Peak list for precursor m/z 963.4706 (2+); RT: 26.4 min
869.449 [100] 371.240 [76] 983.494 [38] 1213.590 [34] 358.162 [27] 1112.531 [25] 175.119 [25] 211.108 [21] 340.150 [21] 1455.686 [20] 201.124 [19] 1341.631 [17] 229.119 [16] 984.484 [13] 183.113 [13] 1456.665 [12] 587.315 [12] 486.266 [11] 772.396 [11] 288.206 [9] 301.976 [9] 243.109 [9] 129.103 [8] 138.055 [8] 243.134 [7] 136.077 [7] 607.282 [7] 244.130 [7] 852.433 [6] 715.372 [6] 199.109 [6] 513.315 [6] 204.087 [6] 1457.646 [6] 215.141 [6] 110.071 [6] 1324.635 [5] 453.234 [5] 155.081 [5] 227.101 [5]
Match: EVELNQTENPGQTDPVR
Certainty: 99%
Modifications: none
Formula: C79H128N24O32
Monoisotopic mass: 1924.9126 Da
Backbone bonds with an ion: 14 of 16
Neutral mass: 1924.927 Da
Residues whose order the peaks leave open: E1-V2, P15-V16
Peaks accounted for: 155.081 internal PG | 175.119 y1 | 201.124 a2 | 211.108 b2-H2O | 215.141 internal EL-CO | 229.119 b2 | 243.109 internal NQ | 243.134 internal EL | 340.150 b3-H2O | 358.162 b3 | 371.240 y3 | 453.234 b4-H2O | 486.266 y4 | 587.315 y5 | 715.372 y6 | 772.396 y7 | 852.433 y8-NH3 | 869.449 y8 | 983.494 y9 | 1112.531 y10 | 1213.590 y11 | 1324.635 y12-NH3 | 1341.631 y12 | 1455.686 y13

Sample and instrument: Protease: trypsin. Spectra were acquired by HCD fragmentation; the instrument was Q Exactive.